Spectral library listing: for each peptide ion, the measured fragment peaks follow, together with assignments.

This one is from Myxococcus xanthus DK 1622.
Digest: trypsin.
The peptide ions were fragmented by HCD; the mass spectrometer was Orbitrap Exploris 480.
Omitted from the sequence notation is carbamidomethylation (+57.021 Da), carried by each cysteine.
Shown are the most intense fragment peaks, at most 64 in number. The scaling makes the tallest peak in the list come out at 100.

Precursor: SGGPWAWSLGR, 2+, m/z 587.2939
  618.336 (100) = y5
  689.374 (80) = y6
  486.757 (44) = y8²⁺
  432.257 (40) = y4
  875.453 (31) = y7
  850.398 (21)
  539.961 (21)
  508.244 (16)
  921.507 (16)
  284.140 (15) = int(PW)
  256.144 (14) = int(PW-CO)
  735.370 (13)
  556.253 (13) = b6
  701.422 (12)
  457.220 (11) = a5
  760.909 (9)
  345.225 (9) = y3
  341.162 (9) = int(GPW)
  538.240 (8) = b6-H2O
  407.197 (8)
  485.215 (8) = b5
  972.509 (8) = y8
  528.257 (8) = a6
  621.328 (7)
  276.155 (7)
  515.267 (6) = y9²⁺
  412.200 (6) = int(GPWA)
  809.441 (6)
  355.177 (6) = int(PWA)
  530.203 (6)
  782.401 (5)
  343.162 (5)
  725.394 (5)
  467.204 (5) = b5-H2O
  833.374 (5)
  258.147 (5) = int(SLG)
  864.488 (5)
  666.348 (4)
  963.485 (4)
  511.236 (4)
  299.136 (4) = b4
  324.193 (4)
  615.297 (4)
  676.387 (4)
  483.237 (4)
  370.186 (4)
  598.273 (3)
  643.295 (3)
  384.205 (3)
  386.151 (3)
  667.879 (3)
  439.213 (3)
  700.320 (3)
  325.152 (3)
  540.296 (3)
  553.265 (3)
  1029.533 (3) = y9
  714.349 (3)
  422.182 (3)
  512.196 (3)
  313.165 (3)
  578.292 (2) = prec-H2O²⁺
  600.330 (2) = y5-H2O
  742.339 (2) = b7
Chance of being right: 0.99

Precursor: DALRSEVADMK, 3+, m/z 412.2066
  611.351 (100)
  278.153 (60) = y2
  524.777 (54) = y9²⁺
  771.400 (44) = b7
  672.332 (26) = b6
  464.218 (23) = y4
  710.422 (11)
  563.285 (11) = y5
  554.328 (10)
  468.233 (10) = y8²⁺
  560.295 (10) = y10²⁺
  393.180 (10) = y3
  408.224 (10)
  457.277 (9)
  658.311 (9)
  486.268 (9) = int(LRSE)
  610.341 (7)
  842.437 (6) = b8
  593.345 (6)
  277.669 (6)
  515.775 (6) = y9-H2O²⁺
  458.275 (5)
  654.319 (5) = b6-H2O
  902.445 (5)
  405.842 (4)
  286.142 (4) = int(VAD)
  363.189 (4)
  260.143 (4) = y2-H2O
  306.667 (4)
  552.718 (4)
  557.300 (4)
  253.167 (4)
  564.296 (3)
  270.186 (3)
  543.294 (3) = b5
  380.228 (3)
  637.295 (3)
  360.707 (3)
  656.377 (3)
  711.435 (3)
  400.527 (3)
  609.330 (3)
  258.140 (3)
  644.340 (3) = a6
  753.396 (3) = b7-H2O
  511.271 (3)
  306.178 (3)
  394.219 (3)
  585.333 (3)
  373.183 (3) = int(RSE)
  266.124 (3)
  309.153 (3)
  409.222 (2)
  251.149 (2)
  456.257 (2) = b4
  345.187 (2)
  336.669 (2) = b6²⁺
  265.118 (2)
  327.664 (2) = b6-H2O²⁺
  779.362 (2) = y7
  254.150 (2)
  659.326 (2)
  399.834 (2)
  674.320 (2) = y6-H2O
Chance of being right: 0.99

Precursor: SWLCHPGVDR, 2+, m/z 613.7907
  543.289 (100) = y5
  274.119 (78) = b2
  840.381 (60) = y7
  674.368 (50)
  909.480 (46)
  953.462 (44) = y8
  680.347 (41) = y6
  477.235 (35) = y8²⁺
  810.411 (32)
  1011.547 (30)
  506.280 (26)
  531.293 (23)
  259.093 (22)
  387.203 (21) = b3
  337.188 (20)
  405.709 (20)
  722.892 (20)
  351.710 (20)
  420.693 (18) = y7²⁺
  514.615 (18)
  482.265 (17)
  514.950 (16)
  449.913 (16)
  914.493 (15)
  625.839 (14)
  771.421 (14)
  434.241 (14)
  475.254 (14)
  482.600 (13)
  656.297 (13) = a5
  340.678 (13) = y6²⁺
  485.284 (13)
  684.289 (13) = b5
  515.285 (12)
  836.368 (12)
  881.485 (11)
  450.250 (11)
  570.273 (11) = y9²⁺
  949.447 (10)
  1250.666 (10)
  455.240 (10)
  446.237 (10) = y4
  454.235 (9)
  818.357 (9)
  537.307 (9)
  503.770 (8)
  275.170 (8)
  258.145 (8)
  596.359 (8)
  646.319 (8)
  891.471 (8)
  702.414 (8)
  298.098 (8)
  907.464 (7)
  502.764 (7)
  450.583 (6)
  271.150 (6)
  603.348 (6)
  266.152 (6)
  747.364 (6)
  528.317 (6)
  1078.496 (6)
  1013.569 (6)
  482.938 (6)
Chance of being right: 0.99

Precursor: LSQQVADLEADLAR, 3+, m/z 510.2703
  545.305 (100) = y5
  674.348 (70) = y6
  474.268 (43) = y4
  359.241 (39) = y3
  742.375 (36) = b7
  457.241 (24) = b4
  556.309 (23) = b5
  902.459 (18) = y8
  656.337 (16) = y6-H2O
  787.433 (13) = y7
  257.124 (8) = int(QQ)
  344.156 (8) = int(SQQ)
  311.172 (7) = b3-H2O
  855.455 (7) = b8
  973.490 (6) = y9
  443.227 (6) = int(SQQV)
  539.286 (6) = b5-NH3
  300.155 (6) = int(ADL)
  346.211 (6)
  627.349 (6) = b6
  264.660 (5)
  286.141 (5) = int(VAD)
  329.181 (5) = b3
  849.448 (5)
  528.302 (5)
  383.192 (4)
  690.396 (4)
  256.148 (4)
  724.369 (4) = b7-H2O
  414.200 (4) = int(QVAD)
  818.493 (4)
  339.168 (4)
  725.353 (4) = b7-NH3
  254.151 (4)
  884.453 (4) = y8-H2O
  297.127 (4)
  425.221 (4)
  702.377 (4)
  538.301 (4) = b5-H2O
  358.161 (3) = int(DLE)
  542.260 (3)
  573.340 (3)
  429.199 (3) = int(ADLE)
  838.447 (3)
  974.507 (3)
  792.270 (3)
  736.408 (3)
  774.259 (3)
  394.217 (3) = y7²⁺
  619.360 (3)
  314.175 (3)
  312.181 (3)
  944.493 (2)
  521.267 (2)
  655.837 (2) = y12-H2O²⁺
  803.485 (2)
  837.440 (2) = b8-H2O
  609.340 (2) = b6-H2O
  468.763 (2)
  411.188 (2)
  368.703 (2)
  629.299 (2)
  273.156 (2) = y5²⁺
  527.291 (2) = y5-H2O
Chance of being right: 0.99